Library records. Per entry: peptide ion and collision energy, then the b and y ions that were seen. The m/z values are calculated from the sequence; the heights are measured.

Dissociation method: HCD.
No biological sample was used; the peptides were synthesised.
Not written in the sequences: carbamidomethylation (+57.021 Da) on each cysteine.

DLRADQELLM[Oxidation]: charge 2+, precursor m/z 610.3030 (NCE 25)
166.053 999 y1
279.137 549 y2
385.219 20 b3
392.221 50 y3
414.696 80 b7(2+)
471.238 160 b8(2+)
527.780 40 b9(2+)
571.283 50 b5
699.342 70 b6
828.385 310 b7
941.469 719 b8
1054.553 769 b9

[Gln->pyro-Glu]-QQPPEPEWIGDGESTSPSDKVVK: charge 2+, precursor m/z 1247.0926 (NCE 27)
147.113 30 y1
240.098 10 b2
246.181 40 y2
337.151 70 b3
345.250 30 y3
434.203 20 b4
473.345 90 y4
563.246 100 b5
588.372 10 y5
772.456 130 y7
789.341 50 b7
852.926 30 y16(2+)
859.488 70 y8
960.536 30 y9
965.973 500 y18(2+)
975.421 80 b8
1047.568 80 y10
1079.021 20 y20(2+)
1088.505 70 b9
1127.547 999 y21(2+)
1176.611 20 y11
1233.632 260 y12
1348.659 30 y13
1405.681 310 y14
1518.765 90 y15
1704.844 50 y16
1930.939 80 y18

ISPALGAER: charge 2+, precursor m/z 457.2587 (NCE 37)
175.119 280 y1
201.123 140 b2
273.156 10 y5(2+)
304.162 30 y2
357.201 240 y7(2+)
369.213 20 b4
375.199 60 y3
432.220 689 y4
545.304 979 y5
616.341 999 y6
713.394 659 y7
800.426 140 y8

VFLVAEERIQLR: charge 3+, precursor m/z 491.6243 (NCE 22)
247.144 180 b2
360.228 40 b3
407.748 20 y6(2+)
472.270 20 y7(2+)
507.788 150 y8(2+)
557.322 280 y9(2+)
613.864 999 y10(2+)
687.399 210 y11(2+)

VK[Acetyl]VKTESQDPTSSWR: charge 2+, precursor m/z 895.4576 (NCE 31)
270.181 579 b2
369.250 180 b3
448.230 50 y3
711.336 240 y12(2+)
733.363 999 y6
760.871 220 y13(2+)
845.923 80 y14(2+)
848.390 70 y7
976.448 60 y8
1057.552 160 b9
1063.480 200 y9
1192.523 170 y10
1293.571 509 y11
1421.666 290 y12
1520.734 90 y13

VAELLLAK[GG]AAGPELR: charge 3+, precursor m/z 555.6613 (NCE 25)
171.113 589 b2
175.119 90 y1
257.653 90 y4(2+)
286.164 80 y5(2+)
288.203 110 y2
300.155 340 b3
413.239 200 b4
478.270 280 y8(2+)
513.788 380 y9(2+)
514.298 569 y4
526.324 280 b5
570.330 659 y10(2+)
571.320 999 y5
626.872 639 y11(2+)
639.408 100 b6
642.357 709 y6
683.414 390 y12(2+)
713.394 659 y7
747.936 889 y13(2+)
783.454 490 y14(2+)
955.532 170 y8
1026.569 260 y9
1139.653 90 y10

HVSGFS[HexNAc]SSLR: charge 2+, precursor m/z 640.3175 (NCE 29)
175.119 20 y1
237.135 689 b2
324.167 40 b3
522.254 10 y8(2+)
528.257 10 b5
752.378 20 y5
956.468 80 y7
992.432 60 b8
1043.500 999 y8
1142.569 160 y9

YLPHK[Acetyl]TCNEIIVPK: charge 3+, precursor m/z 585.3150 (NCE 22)
147.113 20 y1
244.166 140 y2
277.155 150 b2
343.234 40 y3
456.318 70 y4
471.729 20 b7(2+)
486.763 10 y8(2+)
528.750 50 b8(2+)
537.287 10 y9(2+)
569.402 80 y5
593.271 150 b9(2+)
649.814 70 b10(2+)
681.372 10 b5
690.869 20 y11(2+)
706.356 60 b11(2+)
739.395 999 y12(2+)
755.890 30 b12(2+)
795.937 30 y13(2+)
812.488 40 y7
972.518 10 y8
1185.536 10 b9

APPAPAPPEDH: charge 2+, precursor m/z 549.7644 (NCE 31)
156.077 90 y1
169.097 659 b2
266.150 370 b3
271.104 50 y2
297.630 40 y5(2+)
337.187 450 b4
381.674 220 y7(2+)
417.193 30 y8(2+)
434.240 60 b5
465.719 90 y9(2+)
497.199 60 y4
505.277 40 b6
514.246 999 y10(2+)
594.252 829 y5
665.289 50 y6
762.342 669 y7
833.379 90 y8
930.432 889 y9

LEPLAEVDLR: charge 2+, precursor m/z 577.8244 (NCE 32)
175.119 100 y1
243.134 250 b2
288.203 659 y2
340.187 30 b3
403.230 50 y3
456.761 929 y8(2+)
502.298 160 y4
631.341 260 y5
702.378 999 y6
815.462 380 y7
912.515 929 y8
1041.557 10 y9

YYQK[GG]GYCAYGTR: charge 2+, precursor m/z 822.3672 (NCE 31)
175.119 40 y1
276.167 30 y2
327.134 90 b2
333.188 170 y3
455.193 70 b3
496.251 130 y4
567.289 110 y5
595.275 60 y9(2+)
659.304 100 y10(2+)
697.330 70 b4
727.319 240 y6
740.836 80 y11(2+)
754.352 20 b5
890.383 170 y7
917.415 20 b6
947.404 999 y8
1148.483 20 b8
1189.542 360 y9
1317.600 170 y10